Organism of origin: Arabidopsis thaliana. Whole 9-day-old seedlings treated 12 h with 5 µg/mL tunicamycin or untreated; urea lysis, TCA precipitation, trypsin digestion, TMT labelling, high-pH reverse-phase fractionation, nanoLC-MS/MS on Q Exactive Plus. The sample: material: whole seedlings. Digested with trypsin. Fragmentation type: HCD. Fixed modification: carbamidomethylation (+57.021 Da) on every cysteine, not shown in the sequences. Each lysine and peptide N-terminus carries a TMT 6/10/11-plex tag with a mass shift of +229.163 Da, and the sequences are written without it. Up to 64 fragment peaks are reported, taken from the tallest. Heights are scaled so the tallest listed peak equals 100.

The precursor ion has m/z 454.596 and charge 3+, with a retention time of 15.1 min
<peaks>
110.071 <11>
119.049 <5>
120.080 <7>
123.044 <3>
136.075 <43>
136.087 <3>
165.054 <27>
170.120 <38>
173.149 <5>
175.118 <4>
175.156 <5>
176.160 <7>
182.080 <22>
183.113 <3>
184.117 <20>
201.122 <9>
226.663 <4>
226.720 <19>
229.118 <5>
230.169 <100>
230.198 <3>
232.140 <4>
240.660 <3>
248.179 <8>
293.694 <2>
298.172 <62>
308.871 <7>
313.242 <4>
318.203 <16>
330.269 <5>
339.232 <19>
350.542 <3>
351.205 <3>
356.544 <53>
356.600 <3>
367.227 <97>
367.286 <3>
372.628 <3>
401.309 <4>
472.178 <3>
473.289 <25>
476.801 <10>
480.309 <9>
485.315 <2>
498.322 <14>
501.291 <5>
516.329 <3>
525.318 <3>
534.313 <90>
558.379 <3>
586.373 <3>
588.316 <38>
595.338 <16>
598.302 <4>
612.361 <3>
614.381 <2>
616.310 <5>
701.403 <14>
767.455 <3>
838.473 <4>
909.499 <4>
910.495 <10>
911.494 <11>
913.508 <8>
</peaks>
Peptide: HIDKDLY (very strong)
Modifications: only the fixed ones
Chemical formula: C57[13C]8H102N12[15N]2O17
Calculated mass: 1360.7756 Da
Explained intensity: 64%
Bonds covered: 6 of 6
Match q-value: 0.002
Measured neutral mass: 1360.766 Da
Peptide ends: one end was not made by the enzyme
Fragment assignments: 110.071 -> Imm-H, 136.075 -> Imm-Y, 182.080 -> y1, 184.117 -> b1^2, 201.122 -> int ID-28, 229.118 -> int ID, 230.169 -> tag ion, 240.660 -> b2^2, 298.172 -> b3^2, 339.232 -> a1, 367.227 -> b1, 473.289 -> int DK, 476.801 -> b4^2, 480.309 -> b2, 534.313 -> b5^2, 586.373 -> int IDK, 588.316 -> int DKD, 595.338 -> b3, 701.403 -> int IDKD